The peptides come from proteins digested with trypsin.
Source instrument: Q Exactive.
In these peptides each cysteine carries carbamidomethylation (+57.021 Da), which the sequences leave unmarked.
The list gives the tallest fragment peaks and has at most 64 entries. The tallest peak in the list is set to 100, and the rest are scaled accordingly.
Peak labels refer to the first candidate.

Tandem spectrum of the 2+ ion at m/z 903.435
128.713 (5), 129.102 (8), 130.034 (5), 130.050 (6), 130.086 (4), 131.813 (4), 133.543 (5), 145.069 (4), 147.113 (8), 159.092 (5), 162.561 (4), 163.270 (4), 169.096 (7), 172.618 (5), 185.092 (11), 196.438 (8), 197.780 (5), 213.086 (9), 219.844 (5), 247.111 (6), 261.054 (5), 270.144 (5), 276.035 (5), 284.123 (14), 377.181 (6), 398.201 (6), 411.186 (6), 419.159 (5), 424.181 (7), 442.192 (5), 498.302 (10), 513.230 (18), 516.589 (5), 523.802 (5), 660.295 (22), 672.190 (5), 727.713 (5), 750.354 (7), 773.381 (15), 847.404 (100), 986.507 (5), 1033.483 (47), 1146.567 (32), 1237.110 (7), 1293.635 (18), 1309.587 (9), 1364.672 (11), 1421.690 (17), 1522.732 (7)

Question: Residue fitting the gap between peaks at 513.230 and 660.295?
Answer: The separation is 147.065, consistent with phenylalanine (F) at residue mass 147.068.

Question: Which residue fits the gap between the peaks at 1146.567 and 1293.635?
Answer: Spacing 147.068 -> phenylalanine (F), residue mass 147.068.

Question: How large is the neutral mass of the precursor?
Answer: The m/z less the proton mass (1.00728), all multiplied by 2, is 1804.855 Da.

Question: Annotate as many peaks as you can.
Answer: 750.354: y7; 847.404: y8; 1033.483: y9; 1146.567: y10; 1293.635: y11; 1364.672: y12; 1421.690: y13; 1522.732: y14; 213.086: b2; 284.123: b3; 442.192: b5; 513.230: b6; 660.295: b7; 773.381: b8; 424.181: b5-H2O; 185.092: a2; 169.096: int PA; 270.144: int PAT; 377.181: int TGAF; 398.201: int PATGA; 159.092: imm(W)

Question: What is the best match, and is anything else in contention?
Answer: DPATGAFLWPGFGENAR
Est. probability: 99%

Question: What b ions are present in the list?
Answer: b2, b3, b5, b6, b7 and b8.

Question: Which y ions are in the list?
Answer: y7, y8, y9, y10, y11, y12, y13 and y14.

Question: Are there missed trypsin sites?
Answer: Count: 0.

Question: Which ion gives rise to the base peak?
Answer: m/z 847.404 is identified as y8, representing the last 8 residues (PGFGENAR), charge 1+.